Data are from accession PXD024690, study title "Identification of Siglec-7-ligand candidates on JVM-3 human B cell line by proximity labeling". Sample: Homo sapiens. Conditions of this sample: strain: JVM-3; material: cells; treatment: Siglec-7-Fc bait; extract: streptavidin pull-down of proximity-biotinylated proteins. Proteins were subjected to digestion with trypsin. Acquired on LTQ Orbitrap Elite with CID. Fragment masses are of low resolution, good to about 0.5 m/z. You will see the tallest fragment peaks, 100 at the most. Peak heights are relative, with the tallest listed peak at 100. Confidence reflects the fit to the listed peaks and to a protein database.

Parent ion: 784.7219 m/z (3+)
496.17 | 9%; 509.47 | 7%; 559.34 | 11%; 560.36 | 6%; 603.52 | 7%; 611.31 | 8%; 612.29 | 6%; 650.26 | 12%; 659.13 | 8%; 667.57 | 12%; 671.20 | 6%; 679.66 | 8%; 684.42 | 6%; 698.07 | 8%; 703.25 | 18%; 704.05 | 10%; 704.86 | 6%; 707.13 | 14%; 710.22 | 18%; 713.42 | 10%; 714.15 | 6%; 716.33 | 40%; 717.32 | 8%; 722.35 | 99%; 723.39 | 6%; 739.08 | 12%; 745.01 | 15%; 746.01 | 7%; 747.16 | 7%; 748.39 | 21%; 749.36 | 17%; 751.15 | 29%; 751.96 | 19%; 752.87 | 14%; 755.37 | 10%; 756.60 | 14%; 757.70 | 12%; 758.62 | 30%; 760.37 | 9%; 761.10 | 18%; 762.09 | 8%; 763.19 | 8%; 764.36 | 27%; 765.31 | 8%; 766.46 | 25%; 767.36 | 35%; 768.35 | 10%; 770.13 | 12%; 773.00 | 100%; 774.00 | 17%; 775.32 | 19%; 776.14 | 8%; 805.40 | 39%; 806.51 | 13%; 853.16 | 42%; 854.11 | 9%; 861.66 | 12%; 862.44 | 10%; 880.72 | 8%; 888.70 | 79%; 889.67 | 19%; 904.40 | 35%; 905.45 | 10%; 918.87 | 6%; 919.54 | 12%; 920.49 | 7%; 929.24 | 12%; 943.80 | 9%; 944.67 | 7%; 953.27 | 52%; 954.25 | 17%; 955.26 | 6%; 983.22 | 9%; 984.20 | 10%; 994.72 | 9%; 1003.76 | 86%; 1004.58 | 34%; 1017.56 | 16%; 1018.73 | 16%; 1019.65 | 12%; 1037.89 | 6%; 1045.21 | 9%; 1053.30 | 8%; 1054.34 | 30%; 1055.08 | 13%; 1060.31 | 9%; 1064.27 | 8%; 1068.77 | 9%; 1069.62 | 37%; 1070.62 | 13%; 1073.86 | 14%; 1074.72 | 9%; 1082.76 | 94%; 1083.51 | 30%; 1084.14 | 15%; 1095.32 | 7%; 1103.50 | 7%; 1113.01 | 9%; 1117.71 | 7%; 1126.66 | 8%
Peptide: TSGTTEANAWKSTLVGHDTFTK [very high]
Modified residues: none | Monoisotopic mass: 2351.1394 Da | Mass error: +1.9 ppm | Explained intensity: 39% | Cleavages seen: 17 of 21 | Protein match: Streptavidin (P22629) | Protein positions: 135-156 | Protein's organism: Streptomyces avidinii | Stretches of unproven order: T1-S2, N8-A9, S12-T13, T19-F20
Fragment annotation: 722.35: y20+++, 1082.76: y20++, 1003.76: y18++, 888.70: y16++, 953.27: y17++, 853.16: y15++, 805.40: y7, 904.40: y8, 1054.34: y19++, 748.39: y6, 1017.56: y9, 806.51: y7 M+1, 667.57: y12++, 929.24: b18++, 905.45: y8 M+1, 496.17: y4, 760.37: y13++, 1053.30: b20++, 611.31: y5, 603.52: y11++, 509.47: y9++, 1103.50: b21++